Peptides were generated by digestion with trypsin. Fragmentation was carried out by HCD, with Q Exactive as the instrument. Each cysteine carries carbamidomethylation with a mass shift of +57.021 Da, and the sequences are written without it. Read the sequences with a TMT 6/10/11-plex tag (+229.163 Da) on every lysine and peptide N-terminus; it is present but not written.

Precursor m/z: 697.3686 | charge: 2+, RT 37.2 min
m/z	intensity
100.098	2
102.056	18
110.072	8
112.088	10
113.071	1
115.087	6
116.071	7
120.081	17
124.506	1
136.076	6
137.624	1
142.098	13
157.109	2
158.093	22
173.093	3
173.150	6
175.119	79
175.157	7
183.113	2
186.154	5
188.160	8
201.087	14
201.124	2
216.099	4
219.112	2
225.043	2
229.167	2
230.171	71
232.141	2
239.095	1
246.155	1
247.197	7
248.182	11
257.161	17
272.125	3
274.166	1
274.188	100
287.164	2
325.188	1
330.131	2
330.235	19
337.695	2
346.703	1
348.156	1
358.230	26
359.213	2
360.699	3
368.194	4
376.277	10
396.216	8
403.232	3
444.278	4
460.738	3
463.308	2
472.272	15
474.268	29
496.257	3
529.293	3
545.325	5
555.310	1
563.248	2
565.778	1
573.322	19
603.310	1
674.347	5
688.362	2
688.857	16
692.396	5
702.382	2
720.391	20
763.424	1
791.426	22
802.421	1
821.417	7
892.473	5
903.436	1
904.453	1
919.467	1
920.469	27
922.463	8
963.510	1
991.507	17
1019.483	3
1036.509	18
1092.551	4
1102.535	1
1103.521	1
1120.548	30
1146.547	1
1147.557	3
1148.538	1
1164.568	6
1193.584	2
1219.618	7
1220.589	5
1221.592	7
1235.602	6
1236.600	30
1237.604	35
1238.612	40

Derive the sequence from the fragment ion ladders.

Charge 2+ and m/z 697.3686 put the neutral mass of the precursor at 1392.723 Da.

y ladder (C-terminus first), start = water + proton (19.018):
y1 175.119: +156.101 = R
y2 274.188: +99.069 = V
y3 403.232: +129.044 = E
y4 474.268: +71.036 = A
y5 603.310: +129.042 = E
y6 674.347: +71.037 = A
y7 821.417: +147.070 = F
y8 922.463: +101.046 = T
y9 1036.509: +114.046 = N
Subtract the last y ion from the whole peptide (MH+): 357.22 = Q with the terminal +229.16

With a proton (1.007) as the starting point, the b ladder from the N-terminus reads:
b1 358.230: +357.223 = Q with the terminal +229.16
b2 472.272: +114.042 = N
b3 573.322: +101.050 = T
b4 720.391: +147.069 = F
b5 791.426: +71.035 = A
b6 920.469: +129.043 = E
b7 991.507: +71.038 = A
b8 1120.548: +129.041 = E
b9 1219.618: +99.070 = V
The gap from the last b ion to the whole peptide (MH+, less water) is 156.10, which corresponds to R

Result: QNTFAEAEVR, 1392.720 Da (calculated).

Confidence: 0.99
Marked peaks: imm. E (102.056) | imm. R-NH3 (112.088) | imm. F (120.081) | y1-H2O (157.109) | y1-NH3 (158.093) | internal-AE-CO (173.093) | y1 (175.119) | internal-AE (201.087) | internal-NT (216.099) | internal-FA (219.112) | intact tag (230.171) | y2-NH3 (257.161) | internal-AEA (272.125) | y2 (274.188) | internal-EAE (330.131) | a1 (330.235) | internal-FAE (348.156) | b1 (358.230) | y3 (403.232) | a2 (444.278) | b2 (472.272) | y4 (474.268) | a3 (545.325) | b3-H2O (555.310) | b3 (573.322) | y5 (603.310) | y6 (674.347) | p-H2O 2+ (688.362) | p-NH3 2+ (688.857) | a4 (692.396) | b4-H2O (702.382) | b4 (720.391) | b5 (791.426) | y7 (821.417) | a6 (892.473) | b6-NH3 (903.436) | y8-H2O (904.453) | b6 (920.469) | y8 (922.463) | a7 (963.510) | b7 (991.507) | y9-NH3 (1019.483) | y9 (1036.509) | a8 (1092.551) | b8-H2O (1102.535) | b8-NH3 (1103.521) | b8 (1120.548) | b9 (1219.618)